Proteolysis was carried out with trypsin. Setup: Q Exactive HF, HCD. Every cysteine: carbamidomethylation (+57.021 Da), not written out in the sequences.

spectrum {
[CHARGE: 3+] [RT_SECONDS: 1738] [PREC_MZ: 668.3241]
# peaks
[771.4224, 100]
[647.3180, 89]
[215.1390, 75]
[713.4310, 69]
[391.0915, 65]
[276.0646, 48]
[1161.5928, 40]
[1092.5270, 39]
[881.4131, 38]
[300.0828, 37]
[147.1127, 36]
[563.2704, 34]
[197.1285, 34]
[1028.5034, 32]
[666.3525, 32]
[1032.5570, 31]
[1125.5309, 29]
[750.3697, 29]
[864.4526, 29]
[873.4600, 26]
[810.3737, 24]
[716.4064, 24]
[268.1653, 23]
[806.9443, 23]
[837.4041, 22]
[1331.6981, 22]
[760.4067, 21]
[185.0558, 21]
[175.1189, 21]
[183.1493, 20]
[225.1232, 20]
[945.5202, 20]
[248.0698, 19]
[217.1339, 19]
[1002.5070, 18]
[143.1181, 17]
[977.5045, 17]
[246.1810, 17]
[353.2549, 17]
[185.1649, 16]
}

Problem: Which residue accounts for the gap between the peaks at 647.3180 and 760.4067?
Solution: The spacing of 113.0887 matches leucine or isoleucine (L/I), whose residue mass is 113.0841.

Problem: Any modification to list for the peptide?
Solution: No modifications to list.

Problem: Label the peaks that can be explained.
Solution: 147.1127 y1 +K | 647.3180 y6 | 760.4067 y7 +I | 945.5202 y9 +GK | 1032.5570 y10 +S | 1161.5928 y11 +E | 1331.6981 y13 +GI | 666.3525 y13++ | 771.4224 y15++ +PL | 806.9443 y16++ +A | 864.4526 y17++ +D | 276.0646 b2 +DC | 391.0915 b3 +D | 248.0698 a2 | 268.1653 internal-PLG

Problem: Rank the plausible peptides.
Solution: DCDAPLGIESGKIPNSAMK
Confidence in the match: confident, 99%

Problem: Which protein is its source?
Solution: F5/8 type C domain-containing protein (PMEA_00001637, A0AAU9WC68, Pocillopora meandrina), residues 1 to 19.